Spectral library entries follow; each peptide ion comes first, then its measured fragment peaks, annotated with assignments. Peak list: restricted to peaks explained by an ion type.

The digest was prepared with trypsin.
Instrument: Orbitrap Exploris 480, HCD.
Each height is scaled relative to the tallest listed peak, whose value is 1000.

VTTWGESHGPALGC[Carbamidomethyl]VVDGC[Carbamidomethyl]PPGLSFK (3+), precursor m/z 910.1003
(133.043 126) (imm(C(cam))),
(147.113 35) (y1),
(159.092 125) (imm(W)),
(173.128 130) (a2),
(183.113 71) (b2-H2O),
(201.123 129) (b2),
(218.059 67) (internal GC[Carbamidomethyl]),
(226.118 47) (internal GPA),
(232.111 37) (internal C[Carbamidomethyl]V-CO),
(260.106 33) (internal C[Carbamidomethyl]V),
(260.140 33) (internal TW-CO),
(284.160 168) (b3-H2O),
(288.135 41) (internal TW),
(294.181 44) (y2),
(317.127 76) (internal GC[Carbamidomethyl]V),
(333.086 35) (internal DGC[Carbamidomethyl]),
(365.218 40) (internal PPGL),
(373.214 61) (y7^2),
(381.212 112) (y3),
(432.157 30) (internal VDGC[Carbamidomethyl]),
(453.236 29) (y8^2),
(470.238 38) (b4-H2O),
(562.260 34) (b11^2),
(618.805 50) (b12^2),
(648.373 118) (y6),
(727.337 69) (b14^2),
(745.424 1000) (y7),
(905.452 111) (y8),
(955.428 47) (b9),
(962.475 338) (y9),
(1059.489 30) (y10-H2O),
(1077.503 575) (y10),
(1121.032 53) (y22^2),
(1121.527 81) (y22^2 isotope),
(1123.515 121) (b11),
(1176.571 397) (y11),
(1214.067 44) (y23^2),
(1236.600 161) (b12),
(1264.590 51) (y24^2),
(1275.639 76) (y12),
(1293.617 82) (b13),
(1453.658 95) (b14),
(1492.691 68) (y14),
(1552.718 79) (b15)
ID confidence: 99%

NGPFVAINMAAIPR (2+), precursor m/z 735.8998
(104.053 61) (imm(M)),
(120.081 225) (imm(F)),
(143.118 136) (internal VA-CO),
(155.082 51) (internal GP),
(171.113 88) (internal VA),
(175.119 153) (y1),
(217.134 114) (internal PF-CO),
(228.135 53) (internal IN),
(245.128 141) (internal PF),
(252.097 96) (b3-NH3),
(269.125 115) (b3),
(272.172 255) (y2),
(302.151 44) (internal GPF),
(344.199 64) (internal PFV),
(385.257 72) (y3),
(399.165 132) (b4-NH3),
(415.234 54) (internal PFVA),
(416.195 64) (b4),
(456.295 60) (y4),
(487.269 56) (a5),
(498.236 98) (b5-NH3),
(515.255 72) (b5),
(527.329 113) (y5),
(569.272 98) (b6-NH3),
(658.364 86) (y6),
(772.413 378) (y7),
(885.498 413) (y8),
(956.535 1000) (y9),
(1055.600 303) (y10),
(1202.675 87) (y11)
ID confidence: 99%

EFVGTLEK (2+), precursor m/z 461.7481
(102.055 193) (a1),
(120.081 438) (imm(F)),
(129.102 165) (y1-H2O),
(130.086 64) (y1-NH3),
(147.113 200) (y1),
(249.123 467) (a2),
(258.144 122) (y2-H2O),
(259.107 113) (b2-H2O),
(277.117 121) (b2),
(358.177 72) (b3-H2O),
(389.237 115) (y3),
(401.204 54) (internal GTLE),
(490.288 97) (y4),
(529.300 143) (y5-H2O),
(547.308 1000) (y5),
(646.377 485) (y6)
ID confidence: 99%